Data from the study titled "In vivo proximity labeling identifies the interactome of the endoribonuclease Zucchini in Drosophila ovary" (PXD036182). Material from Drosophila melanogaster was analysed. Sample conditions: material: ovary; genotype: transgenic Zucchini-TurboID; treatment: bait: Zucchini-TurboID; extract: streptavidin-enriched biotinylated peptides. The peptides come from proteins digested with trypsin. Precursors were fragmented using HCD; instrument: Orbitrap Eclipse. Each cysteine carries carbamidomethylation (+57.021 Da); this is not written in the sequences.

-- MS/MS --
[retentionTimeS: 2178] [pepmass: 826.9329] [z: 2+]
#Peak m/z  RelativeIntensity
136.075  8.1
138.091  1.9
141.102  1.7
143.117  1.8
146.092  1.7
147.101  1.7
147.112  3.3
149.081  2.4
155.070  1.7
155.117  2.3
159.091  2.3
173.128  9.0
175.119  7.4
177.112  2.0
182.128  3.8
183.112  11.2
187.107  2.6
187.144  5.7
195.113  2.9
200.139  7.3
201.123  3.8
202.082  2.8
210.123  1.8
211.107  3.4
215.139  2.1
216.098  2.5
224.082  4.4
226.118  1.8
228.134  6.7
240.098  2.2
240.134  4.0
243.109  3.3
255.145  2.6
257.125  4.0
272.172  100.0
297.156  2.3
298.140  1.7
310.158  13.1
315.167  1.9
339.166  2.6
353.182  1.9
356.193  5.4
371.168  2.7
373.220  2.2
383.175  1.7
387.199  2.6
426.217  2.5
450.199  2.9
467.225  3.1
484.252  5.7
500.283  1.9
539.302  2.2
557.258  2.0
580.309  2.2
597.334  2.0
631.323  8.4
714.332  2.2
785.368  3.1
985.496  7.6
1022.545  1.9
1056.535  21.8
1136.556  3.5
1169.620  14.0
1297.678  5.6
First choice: LNQQIAK(bio)MIDPR 0.90
PTMs: biotinylation on K7
Calculated mass: 1651.8538 Da
Mass error: -1.6 ppm
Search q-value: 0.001
Precursor neutral mass: 1651.851 Da
Residues the ladder does not order: L1-N2
Fragment matches:
175.119 → y1
200.139 → a2
210.123 → b2-H2O
211.107 → b2-NH3
228.134 → b2
243.109 → NQ internal
255.145 → y2-NH3
257.125 → QQ internal
272.172 → y2
339.166 → b3-NH3
356.193 → b3
371.168 → NQQ internal
387.199 → y3
426.217 → AK(bio) internal
467.225 → b4-NH3
484.252 → b4
500.283 → y4
539.302 → IAK(bio) internal
557.258 → AK(bio)M internal
580.309 → b5-NH3
597.334 → b5
631.323 → y5
714.332 → K(bio)MID internal
985.496 → y6
1022.545 → b7
1056.535 → y7
1136.556 → b8-NH3
1169.620 → y8
1297.678 → y9